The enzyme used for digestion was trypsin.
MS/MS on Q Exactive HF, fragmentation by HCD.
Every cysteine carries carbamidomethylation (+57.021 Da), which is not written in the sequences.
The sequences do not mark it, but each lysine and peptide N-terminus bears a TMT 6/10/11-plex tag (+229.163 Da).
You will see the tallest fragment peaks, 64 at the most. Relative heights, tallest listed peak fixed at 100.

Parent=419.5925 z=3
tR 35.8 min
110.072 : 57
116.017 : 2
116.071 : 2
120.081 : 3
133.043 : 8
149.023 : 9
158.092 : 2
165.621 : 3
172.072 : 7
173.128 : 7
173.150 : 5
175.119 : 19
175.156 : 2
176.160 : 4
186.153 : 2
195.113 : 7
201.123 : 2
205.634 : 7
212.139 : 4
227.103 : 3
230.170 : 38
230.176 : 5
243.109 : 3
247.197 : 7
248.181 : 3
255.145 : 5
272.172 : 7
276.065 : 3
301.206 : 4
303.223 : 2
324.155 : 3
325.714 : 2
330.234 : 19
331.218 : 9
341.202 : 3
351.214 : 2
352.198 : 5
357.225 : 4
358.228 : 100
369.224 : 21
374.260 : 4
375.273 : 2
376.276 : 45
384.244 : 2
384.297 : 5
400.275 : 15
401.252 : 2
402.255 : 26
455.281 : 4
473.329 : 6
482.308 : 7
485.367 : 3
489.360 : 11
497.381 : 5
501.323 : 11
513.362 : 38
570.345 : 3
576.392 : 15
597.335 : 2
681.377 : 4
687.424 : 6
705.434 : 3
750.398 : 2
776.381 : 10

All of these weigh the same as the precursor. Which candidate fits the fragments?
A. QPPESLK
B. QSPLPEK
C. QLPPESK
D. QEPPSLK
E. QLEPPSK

A: QPPESLK. Matched b and y fragment ions: 7 for A, 2 for B, 2 for C, 5 for D and 2 for E.

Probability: 99%
Peak labels:
mz,ion
376.276,y1+
489.360,y2+
576.392,y3+
705.434,y4+
358.228,b1+
455.281,b2+
681.377,b4+
687.424,y4-H2O+
750.398,b5-H2O+
330.234,a1+
324.155,int. PPE
230.170,cleaved tag
Probably mixed in: TAVCDIPPR/3 at m/z 419.90, with y1+ 175.119, y2+ 272.172, y3+ 369.224, b2+ 402.255, y4+ 482.308, b3+ 501.323, y5+ 597.335, b5+ 776.381